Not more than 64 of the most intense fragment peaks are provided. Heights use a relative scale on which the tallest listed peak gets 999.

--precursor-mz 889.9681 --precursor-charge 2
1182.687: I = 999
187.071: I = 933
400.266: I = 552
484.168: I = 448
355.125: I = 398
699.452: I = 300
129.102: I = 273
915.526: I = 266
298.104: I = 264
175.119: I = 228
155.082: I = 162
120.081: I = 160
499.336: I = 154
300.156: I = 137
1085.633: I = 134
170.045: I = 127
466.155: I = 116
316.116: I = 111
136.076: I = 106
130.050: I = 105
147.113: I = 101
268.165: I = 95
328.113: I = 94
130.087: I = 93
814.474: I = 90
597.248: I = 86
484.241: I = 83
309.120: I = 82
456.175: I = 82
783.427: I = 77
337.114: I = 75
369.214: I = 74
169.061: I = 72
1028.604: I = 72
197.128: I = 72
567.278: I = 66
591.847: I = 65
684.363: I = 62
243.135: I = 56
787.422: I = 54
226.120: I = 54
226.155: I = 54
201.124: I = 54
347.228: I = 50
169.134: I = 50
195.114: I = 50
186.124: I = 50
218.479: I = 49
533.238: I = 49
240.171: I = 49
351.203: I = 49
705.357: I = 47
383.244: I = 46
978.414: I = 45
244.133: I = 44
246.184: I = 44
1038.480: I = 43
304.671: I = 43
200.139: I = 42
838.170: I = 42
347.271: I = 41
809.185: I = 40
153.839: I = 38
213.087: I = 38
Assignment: (pyro)-QGEGELPGLTDTVVPKR
Conf.: firm
Chemical formula: C77H127N21O27
Calculated monoisotopic mass: 1777.9210 Da
Precursor error: +0.3 ppm
Intensity explained: 73%
Backbone bonds with an ion: 13 of 16
Measured neutral mass: 1777.922 Da
Fragment matches:
1182.687: I = 999 = y11+
187.071: I = 933 = internal-GE
400.266: I = 552 = y3+
484.168: I = 448 = b5+
355.125: I = 398 = b4+
699.452: I = 300 = y6+
129.102: I = 273 = unknown
915.526: I = 266 = y8+
298.104: I = 264 = b3+
175.119: I = 228 = y1+
155.082: I = 162 = internal-PG
120.081: I = 160 = unknown
499.336: I = 154 = y4+
300.156: I = 137 = internal-GEL
1085.633: I = 134 = y10+
170.045: I = 127 = unknown
466.155: I = 116 = b5-H2O+
316.116: I = 111 = internal-EGE
136.076: I = 106 = unknown
130.050: I = 105 = unknown
147.113: I = 101 = unknown
268.165: I = 95 = internal-LPG
328.113: I = 94 = unknown
130.087: I = 93 = unknown
814.474: I = 90 = y7+
597.248: I = 86 = b6+
484.241: I = 83 = internal-PGLTD
309.120: I = 82 = unknown
456.175: I = 82 = a5+
783.427: I = 77 = unknown
337.114: I = 75 = b4-H2O+
369.214: I = 74 = internal-PGLT
169.061: I = 72 = b2+
1028.604: I = 72 = y9+
197.128: I = 72 = internal-VP
567.278: I = 66 = unknown
591.847: I = 65 = y11++
684.363: I = 62 = unknown
243.135: I = 56 = internal-EL
787.422: I = 54 = unknown
226.120: I = 54 = unknown
226.155: I = 54 = internal-PK
201.124: I = 54 = internal-TV
347.228: I = 50 = unknown
169.134: I = 50 = internal-VP-CO
195.114: I = 50 = unknown
186.124: I = 50 = unknown
218.479: I = 49 = unknown
533.238: I = 49 = unknown
240.171: I = 49 = unknown
351.203: I = 49 = unknown
705.357: I = 47 = unknown
383.244: I = 46 = y3-NH3+
978.414: I = 45 = unknown
244.133: I = 44 = unknown
246.184: I = 44 = unknown
1038.480: I = 43 = unknown
304.671: I = 43 = unknown
200.139: I = 42 = unknown
838.170: I = 42 = unknown
347.271: I = 41 = unknown
809.185: I = 40 = unknown
153.839: I = 38 = unknown
213.087: I = 38 = unknown

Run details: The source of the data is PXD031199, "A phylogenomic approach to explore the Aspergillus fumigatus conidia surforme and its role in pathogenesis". Sample details: material: conidial surface peptides (trypsin shaving); medium: potato dextrose agar. enzyme=trypsin. MS instrument: Q Exactive HF.